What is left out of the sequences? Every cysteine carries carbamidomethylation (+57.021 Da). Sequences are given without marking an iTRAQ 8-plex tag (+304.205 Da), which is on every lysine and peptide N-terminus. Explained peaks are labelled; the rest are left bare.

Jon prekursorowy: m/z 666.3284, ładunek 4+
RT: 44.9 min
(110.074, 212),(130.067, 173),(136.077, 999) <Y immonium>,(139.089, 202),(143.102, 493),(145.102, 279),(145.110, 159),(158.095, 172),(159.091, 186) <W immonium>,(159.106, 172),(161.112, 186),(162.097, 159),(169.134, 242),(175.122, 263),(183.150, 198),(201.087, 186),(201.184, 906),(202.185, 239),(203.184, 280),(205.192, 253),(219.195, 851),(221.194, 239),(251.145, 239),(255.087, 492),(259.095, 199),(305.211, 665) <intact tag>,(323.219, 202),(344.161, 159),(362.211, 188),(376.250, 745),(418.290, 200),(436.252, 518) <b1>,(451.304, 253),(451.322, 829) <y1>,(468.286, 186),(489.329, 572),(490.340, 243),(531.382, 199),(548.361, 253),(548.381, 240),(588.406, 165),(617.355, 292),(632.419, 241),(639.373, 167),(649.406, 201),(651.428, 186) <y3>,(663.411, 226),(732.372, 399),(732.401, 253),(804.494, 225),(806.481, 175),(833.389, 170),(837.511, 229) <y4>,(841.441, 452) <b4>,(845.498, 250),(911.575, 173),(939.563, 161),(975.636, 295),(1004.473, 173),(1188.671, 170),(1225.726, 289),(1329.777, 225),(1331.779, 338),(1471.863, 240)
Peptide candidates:
1) MIYEYYASGAEDQWSLK (90%)
PTMs: only the fixed ones | Chemical formula: C108[13C]14H180N26[15N]2O36S | Monoisotopic mass: 2661.3246 Da | Mass error: -15.1 ppm | Intensity explained: 21% | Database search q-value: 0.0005 | Stretches of unproven order: I2-E4, Y5-Q13, S15-L16

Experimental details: This one is from Arachis hypogaea. The sample: run type: fraction series; material: shell; extract: high-pH reversed-phase peptide fraction; itraq channels: mixed treatment conditions. The protease here was trypsin. MS instrument: TripleTOF 5600.